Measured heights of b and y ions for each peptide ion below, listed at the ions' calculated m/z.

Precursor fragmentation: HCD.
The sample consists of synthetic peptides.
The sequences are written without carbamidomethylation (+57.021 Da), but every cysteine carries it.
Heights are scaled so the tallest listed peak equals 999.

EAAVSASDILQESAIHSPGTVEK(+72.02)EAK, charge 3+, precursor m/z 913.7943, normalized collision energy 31
147.1128	153	y1
201.0870	560	b2
218.1499	152	y2
272.1241	999	b3
347.1925	119	y3
371.1925	231	b4
458.2245	48	b5
515.7744	17	y9^2
529.2617	81	b6
547.3086	103	y4
616.2937	32	b7
627.8199	31	y11^2
676.3512	129	y5
684.3619	28	y12^2
719.8804	21	y13^2
731.3206	30	b8
763.3965	45	y14^2
775.4196	35	y6
827.9178	29	y15^2
844.4047	94	b9
876.4673	3	y7
891.9471	118	y16^2
933.4888	42	y8
948.4891	227	y17^2
1005.0311	70	y18^2
1030.5415	385	y9
1062.5446	130	y19^2
1085.5474	19	b11
1097.0371	15	b22^2
1106.0605	290	y20^2
1117.5735	338	y10
1141.5791	341	y21^2
1185.0952	771	y22^2
1197.0952	3	b23^2
1234.6294	111	y23^2
1254.6324	350	y11
1270.1479	13	y24^2
1305.6665	2	y25^2
1367.7166	87	y12
1438.7537	45	y13
1525.7856	62	y14
1654.8282	42	y15
1782.8868	24	y16

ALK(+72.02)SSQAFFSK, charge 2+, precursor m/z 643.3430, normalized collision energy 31
147.1128	343	y1
185.1284	310	b2
234.1448	380	y2
381.2133	285	y3
385.2445	331	b3
451.2243	6	y8^2
472.2766	200	b4
528.2817	383	y4
551.2824	420	y9^2
559.3086	23	b5
599.3188	178	y5
607.8244	8	y10^2
687.3672	15	b6
727.3774	98	y6
758.4043	217	b7
814.4094	209	y7
901.4414	999	y8
905.4727	34	b8
1052.5411	7	b9
1214.6416	9	y10

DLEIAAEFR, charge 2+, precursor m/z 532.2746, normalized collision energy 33
175.1190	421	y1
229.1183	669	b2
322.1874	303	y2
358.1609	385	b3
451.2299	116	y3
522.2671	297	y4
593.3042	999	y5
706.3882	586	y6
835.4308	504	y7

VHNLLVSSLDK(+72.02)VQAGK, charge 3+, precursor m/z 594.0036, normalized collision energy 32
138.0893	30	y3^2
147.1128	776	y1
204.1343	442	y2
237.1346	278	b2
275.1714	680	y3
338.7107	21	b6^2
351.1775	297	b3
351.7109	37	y6^2
382.2267	123	b7^2
403.2299	704	y4
409.2243	415	y7^2
464.2616	580	b4
465.7664	42	y8^2
502.2984	613	y5
509.2824	223	y9^2
539.7982	16	b10^2
577.3456	999	b5
676.4141	361	b6
689.3904	62	b12^2
702.4145	317	y6
753.4197	14	b13^2
763.4461	62	b7
772.4381	89	y14^2
788.9383	23	b14^2
817.4414	964	y7
817.4490	964	b15^2
850.4781	70	b8
930.5255	177	y8
1017.5575	162	y9
1078.5891	63	b10
1104.5895	49	y10
1278.7052	70	b11

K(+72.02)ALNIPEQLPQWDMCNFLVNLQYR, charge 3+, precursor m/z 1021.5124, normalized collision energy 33
175.1190	999	y1
272.1605	205	b2
338.1823	271	y2
385.2445	410	b3
499.2875	473	b4
579.3250	166	y4
612.3715	700	b5
693.3679	631	y5
792.4363	410	y6
905.5203	623	y7
966.5255	364	b8

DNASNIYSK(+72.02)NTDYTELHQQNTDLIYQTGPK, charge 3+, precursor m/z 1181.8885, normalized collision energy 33
147.1128	335	y1
230.0771	898	b2
244.1656	365	y2
301.1143	503	b3
301.1870	811	y3
402.2347	811	y4
530.2933	455	y5
693.3566	999	y6
806.4407	358	y7
1249.6423	417	y11

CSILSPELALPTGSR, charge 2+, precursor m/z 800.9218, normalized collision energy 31
175.1190	158	y1
248.0699	340	b2
351.2007	29	y7^2
361.1540	388	b3
474.2381	95	b4
517.2729	230	y5
520.7904	32	y10^2
561.2701	54	b5
630.3569	145	y6
701.3940	117	y7
787.3655	4	b7
814.4781	66	y8
943.5208	34	y9
971.4866	31	b9
1040.5735	999	y10
1127.6055	447	y11
1240.6896	210	y12
1282.6711	13	b12
1339.6926	2	b13
1353.7737	26	y13

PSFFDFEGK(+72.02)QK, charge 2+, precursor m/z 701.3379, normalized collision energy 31
147.1128	707	y1
185.0921	999	b2
275.1714	261	y2
331.1794	112	y5^2
332.1605	307	b3
462.2271	110	y7^2
475.2875	188	y3
479.2289	162	b4
532.3090	608	y4
535.7613	74	y8^2
594.2559	205	b5
609.2955	50	y9^2
628.2852	18	b10^2
661.3515	105	y5
741.3243	54	b6
808.4199	441	y6
923.4469	477	y7
1070.5153	741	y8
1127.5044	52	b9
1217.5837	311	y9
1304.6157	425	y10

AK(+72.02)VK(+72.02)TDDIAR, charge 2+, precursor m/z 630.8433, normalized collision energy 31
175.1190	196	y1
246.1561	78	y2
272.1605	999	b2
295.1506	1	y5^2
359.2401	148	y3
371.2289	246	b3
445.7325	41	y7^2
474.2671	147	y4
495.2667	59	y8^2
571.3450	53	b4
589.2940	146	y5
595.3248	61	y9^2
690.3417	511	y6
890.4578	742	y7
989.5262	944	y8
1015.5306	1	b8
1189.6423	2	y9

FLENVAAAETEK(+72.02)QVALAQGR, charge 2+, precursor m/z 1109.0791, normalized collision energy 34
175.1190	999	y1
232.1404	179	y2
261.1598	330	b2
360.1990	180	y3
431.2361	198	y4
544.3202	252	y5
615.3573	364	y6
714.4257	188	y7
842.4843	185	y8
1272.6907	268	y11
1401.7333	193	y12
1472.7704	205	y13
1614.8446	186	y15

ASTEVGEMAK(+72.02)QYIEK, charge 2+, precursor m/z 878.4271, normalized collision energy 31
147.1128	274	y1
159.0764	137	b2
260.1241	192	b3
276.1554	245	y2
389.1667	506	b4
389.2395	189	y3
488.2351	215	b5
545.2566	20	b6
552.3028	324	y4
606.3025	35	y9^2
674.2991	57	b7
680.3614	256	y5
684.3474	26	y11^2
748.8687	9	y12^2
805.3397	43	b8
876.3768	34	b9
880.4775	254	y6
951.5146	339	y7
1076.4928	2	b10
1082.5551	303	y8
1204.5514	11	b11
1211.5977	186	y9
1268.6191	999	y10
1367.6875	194	y11
1496.7301	26	y12
1597.7778	22	y13

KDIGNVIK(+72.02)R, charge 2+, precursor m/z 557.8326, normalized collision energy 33
175.1190	223	y1
244.1292	463	b2
357.2133	210	b3
370.7187	25	b7^2
375.2350	103	y2
414.2347	30	b4
488.3191	90	y3
701.4304	139	y5
740.4301	44	b7
758.4519	512	y6
871.5359	999	y7

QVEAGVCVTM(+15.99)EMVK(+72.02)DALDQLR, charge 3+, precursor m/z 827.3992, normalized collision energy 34
175.1190	999	y1
228.1343	110	b2
288.2030	254	y2
357.1768	213	b3
416.2616	52	y3
428.2140	167	b4
584.3038	80	b6
744.3345	115	b7
819.3973	67	y13^2
825.8804	298	b14^2
1096.9972	68	b19^2

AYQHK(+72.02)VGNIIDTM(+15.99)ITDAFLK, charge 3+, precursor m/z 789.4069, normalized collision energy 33
147.1128	261	y1
235.1077	67	b2
260.1969	186	y2
363.1663	32	b3
400.2085	45	b6^2
407.2653	132	y3
478.3024	280	y4
485.7407	321	b8^2
500.2252	118	b4
528.2757	211	y9^2
542.2827	356	b9^2
593.3293	161	y5
598.8248	26	b10^2
694.3770	470	y6
700.3413	436	b5
799.4097	468	b6
807.4611	508	y7
856.4312	201	b7
954.4965	163	y8
970.4741	999	b8
1055.5442	225	y9
1066.5564	97	y18^2
1083.5582	710	b9
1170.5710	482	y10
1196.6422	124	b10
1283.6552	164	y11
1311.6692	82	b11
1396.7393	33	y12